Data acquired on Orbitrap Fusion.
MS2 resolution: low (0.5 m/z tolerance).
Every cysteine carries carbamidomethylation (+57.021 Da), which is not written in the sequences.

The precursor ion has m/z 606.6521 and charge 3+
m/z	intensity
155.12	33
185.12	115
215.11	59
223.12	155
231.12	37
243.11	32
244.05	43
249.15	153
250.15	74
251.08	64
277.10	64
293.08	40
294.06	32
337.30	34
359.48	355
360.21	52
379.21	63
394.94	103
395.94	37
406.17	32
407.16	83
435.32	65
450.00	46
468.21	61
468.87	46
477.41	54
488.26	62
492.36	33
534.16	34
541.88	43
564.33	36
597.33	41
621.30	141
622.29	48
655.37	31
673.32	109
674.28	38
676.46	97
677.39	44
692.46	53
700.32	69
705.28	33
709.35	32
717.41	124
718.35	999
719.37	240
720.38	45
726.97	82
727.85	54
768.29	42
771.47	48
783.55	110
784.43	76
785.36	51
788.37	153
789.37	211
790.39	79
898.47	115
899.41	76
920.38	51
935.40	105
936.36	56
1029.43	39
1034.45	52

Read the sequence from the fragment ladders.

The precursor, m/z 606.6521 with charge state 3+, has neutral mass 1816.934 Da.

y ladder, starting at 19.018 for water plus a proton, read from the C-terminus:
y ion 185.12: +166.10 = residues left unassigned
y ion 435.32: +250.20 = a gap that could be H + L/I, or S + Y
y ion 564.33: +129.01 = E
y ion 621.30: +56.97 = G
y ion 718.35: +97.05 = P
y ion 789.37: +71.02 = A
y ion 920.38: +131.01 = M
y ion 1034.45: +114.07 = N
Delta (MH+ - last y): 783.49 = residues left unassigned

b ladder as read from the N-terminus, with a proton (1.007) as the base:
b ion 379.21: +378.20 = residues left unassigned
b ion 492.36: +113.15 = L/I
b ion 655.37: +163.01 = Y
b ion 898.47: +243.10 = a gap that could be D + K/Q, or E + N, or G + W, or R + S
b ion 1029.43: +130.96 = M

Across the two ladders, b 655.37 to the complement of y 1034.45: 129.13 = E

So far the sequence reads (378.20 Da)LYENMAPGE(250.20 Da)(166.10 Da), with masses in place of the unread parts. L = Leu or Ile.

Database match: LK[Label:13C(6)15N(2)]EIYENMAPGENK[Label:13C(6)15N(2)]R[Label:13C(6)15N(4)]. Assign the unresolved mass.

378.20 = LK[Label:13C(6)15N(2)]E (calculated 378.236)
250.20 = NK[Label:13C(6)15N(2)] (calculated 250.152)
166.10 = R[Label:13C(6)15N(4)] (calculated 166.109)
Its calculated mass is 1816.935 Da, and the precursor gives 1816.934.

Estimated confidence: almost certain
Peak labels: 185.12 [y1]; 359.48 [y6++]; 379.21 [b3]; 435.32 [y3]; 492.36 [b4]; 564.33 [y4]; 621.30 [y5]; 622.29 [y5 13C]; 655.37 [b5]; 692.46 [b12++]; 700.32 [y6-H2O]; 718.35 [y6]; 719.37 [y6 13C]; 789.37 [y7]; 790.39 [y7 13C]; 898.47 [b7]; 899.41 [b7 13C]; 920.38 [y8]; 1029.43 [b8]; 1034.45 [y9]